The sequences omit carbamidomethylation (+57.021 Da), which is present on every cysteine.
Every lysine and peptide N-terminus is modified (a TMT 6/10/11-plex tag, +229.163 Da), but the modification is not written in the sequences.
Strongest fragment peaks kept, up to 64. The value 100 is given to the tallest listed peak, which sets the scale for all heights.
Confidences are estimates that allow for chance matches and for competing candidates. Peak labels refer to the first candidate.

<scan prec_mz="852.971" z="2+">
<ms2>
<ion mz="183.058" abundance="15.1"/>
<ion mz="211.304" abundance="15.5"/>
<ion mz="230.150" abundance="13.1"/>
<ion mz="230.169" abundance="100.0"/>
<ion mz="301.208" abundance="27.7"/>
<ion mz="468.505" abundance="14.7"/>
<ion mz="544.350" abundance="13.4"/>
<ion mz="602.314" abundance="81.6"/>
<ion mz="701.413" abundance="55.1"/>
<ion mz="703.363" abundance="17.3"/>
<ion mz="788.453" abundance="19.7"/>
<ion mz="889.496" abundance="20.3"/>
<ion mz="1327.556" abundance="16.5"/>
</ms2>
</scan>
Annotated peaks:
intact tag 230.169
b3 602.314
y4 701.413
b1 301.208
y6 889.496
y5 788.453
b4 703.363
Candidate: AWDTLTSPNNK, near certain
Mods: only the fixed ones
Elemental formula: C70[13C]8H123N17[15N]2O23
Calculated monoisotopic mass: 1703.9248 Da
Matched intensity: 78%
Source protein: Serine/threonine-protein kinase LATS2 (LATS2, Q9NRM7)
Protein positions: 1021-1031
Organism: Homo sapiens
Precursor neutral mass: 1703.927 Da
Residues the ladder does not order: W2-D3, P8-K11

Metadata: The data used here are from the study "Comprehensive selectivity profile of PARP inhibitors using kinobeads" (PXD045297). The sample under study is from Homo sapiens. Sample details: material: lysate mix of HEK293, K-562, HepG2 cells and placenta; method: kinobeads pull-down, TMT labelled. Proteins were proteolysed with trypsin.